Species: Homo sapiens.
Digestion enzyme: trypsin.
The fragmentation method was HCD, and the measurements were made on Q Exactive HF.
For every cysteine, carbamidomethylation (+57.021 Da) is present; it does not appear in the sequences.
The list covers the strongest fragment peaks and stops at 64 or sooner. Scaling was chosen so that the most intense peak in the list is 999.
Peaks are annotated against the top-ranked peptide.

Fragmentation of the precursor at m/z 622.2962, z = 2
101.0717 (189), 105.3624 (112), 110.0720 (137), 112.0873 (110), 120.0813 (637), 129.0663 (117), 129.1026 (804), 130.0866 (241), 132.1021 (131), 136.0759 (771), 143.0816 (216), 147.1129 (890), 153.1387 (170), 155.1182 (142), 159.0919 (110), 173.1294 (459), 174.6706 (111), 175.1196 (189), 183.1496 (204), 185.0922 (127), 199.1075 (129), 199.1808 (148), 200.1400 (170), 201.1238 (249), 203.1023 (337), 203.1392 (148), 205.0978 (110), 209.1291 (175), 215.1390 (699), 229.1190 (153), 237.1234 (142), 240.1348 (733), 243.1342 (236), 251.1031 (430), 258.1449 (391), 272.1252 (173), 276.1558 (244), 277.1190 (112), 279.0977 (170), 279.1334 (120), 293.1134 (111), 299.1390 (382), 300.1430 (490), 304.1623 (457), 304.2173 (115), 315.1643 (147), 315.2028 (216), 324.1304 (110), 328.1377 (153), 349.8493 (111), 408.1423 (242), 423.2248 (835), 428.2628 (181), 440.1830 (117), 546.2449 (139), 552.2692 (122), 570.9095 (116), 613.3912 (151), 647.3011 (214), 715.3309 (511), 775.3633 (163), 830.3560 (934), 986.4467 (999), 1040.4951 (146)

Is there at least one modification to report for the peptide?
No modification to report.

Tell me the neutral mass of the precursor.
Using (m/z − 1.00728) × 2, the mass is 1242.578 Da.

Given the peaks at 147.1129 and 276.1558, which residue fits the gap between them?
Here the gap is 129.0429, a match for glutamate (E) with its residue mass of 129.0426.

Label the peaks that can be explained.
immonium F (120.0813), y1-H2O (129.1026), y1-NH3 (130.0866), immonium Y (136.0759), y1 (147.1129), SL-CO internal (173.1294), SL internal (201.1238), b3-H2O (240.1348), DY-CO internal (251.1031), b3 (258.1449), GVD internal (272.1252), y2 (276.1558), EF internal (277.1190), DY internal (279.0977), YE internal (293.1134), b4 (315.1643), DYE internal (408.1423), y3 (423.2248), YEF internal (440.1830), y4 (552.2692), y5 (715.3309), y6 (830.3560), y8 (986.4467)

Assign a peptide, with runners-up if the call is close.
GSLGVDYEFEK
How sure: very high

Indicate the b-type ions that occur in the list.
b3 and b4.

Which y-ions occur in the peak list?
y1, y2, y3, y4, y5, y6 and y8.

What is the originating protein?
Heat shock 70 kDa protein 12A (HSPA12A, O43301), residues 347 to 357.